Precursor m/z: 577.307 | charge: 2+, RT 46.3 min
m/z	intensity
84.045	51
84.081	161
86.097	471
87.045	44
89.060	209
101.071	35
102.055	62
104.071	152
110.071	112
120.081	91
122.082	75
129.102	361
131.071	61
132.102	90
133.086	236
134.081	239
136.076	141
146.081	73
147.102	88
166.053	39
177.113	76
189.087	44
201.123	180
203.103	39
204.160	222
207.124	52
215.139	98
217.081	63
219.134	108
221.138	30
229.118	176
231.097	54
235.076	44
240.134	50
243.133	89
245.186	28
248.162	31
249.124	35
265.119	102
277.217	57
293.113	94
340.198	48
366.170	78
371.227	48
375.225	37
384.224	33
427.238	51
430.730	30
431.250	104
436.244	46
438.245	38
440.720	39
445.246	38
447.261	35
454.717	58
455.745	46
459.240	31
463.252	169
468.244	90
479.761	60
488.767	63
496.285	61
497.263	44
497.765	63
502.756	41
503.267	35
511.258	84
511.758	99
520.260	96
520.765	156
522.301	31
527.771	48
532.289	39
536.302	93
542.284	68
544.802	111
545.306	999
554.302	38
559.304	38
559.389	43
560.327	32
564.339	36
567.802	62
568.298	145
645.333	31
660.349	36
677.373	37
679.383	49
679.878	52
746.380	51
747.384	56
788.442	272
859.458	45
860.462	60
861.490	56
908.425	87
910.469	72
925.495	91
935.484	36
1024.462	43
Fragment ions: 132.102 y1 | 219.134 y2 | 366.170 y3 | 925.495 y8 | 463.252 y8++ | 527.771 y9++ | 229.118 b2 | 532.289 b4 | 660.349 b6 | 788.442 b7 | 935.484 b8 | 468.244 b8++ | 511.758 b9++ | 861.490 y8-CH4SO | 431.250 y8-CH4SO++ | 459.240 b8-H2O++ | 502.756 b9-H2O++ | 201.123 a2 | 545.306 precursor-CH4SO++ | 568.298 precursor-H2O++ | 84.045 imm. E-H2O | 84.081 imm. K-NH3 | 86.097 imm. L/I | 102.055 imm. E | 120.081 imm. F
Best candidate: VEFRAGKM[+15.9949]SL [high, 99%]
Formula: C50H84N14O15S | Theoretical neutral mass: 1152.5961 Da | Intensity explained: 41% | Backbone bonds with an ion: 7 of 9 | Protein: Proteasomal ubiquitin receptor ADRM1 (ADRM1, Q16186) | Residues the ladder does not order: F3-R4, A5-G6

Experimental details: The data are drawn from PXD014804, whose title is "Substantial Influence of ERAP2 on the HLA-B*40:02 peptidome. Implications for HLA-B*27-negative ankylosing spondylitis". Taxon: Homo sapiens. The sample: strain: HMy2.C1R transfected with HLA-B*40:02; material: B lymphoblastoid cells; extract: HLA class I-bound peptides (W6/32 immunoaffinity, acid elution). The peptides were measured without protease digestion. Precursors were fragmented using HCD; instrument: Q Exactive.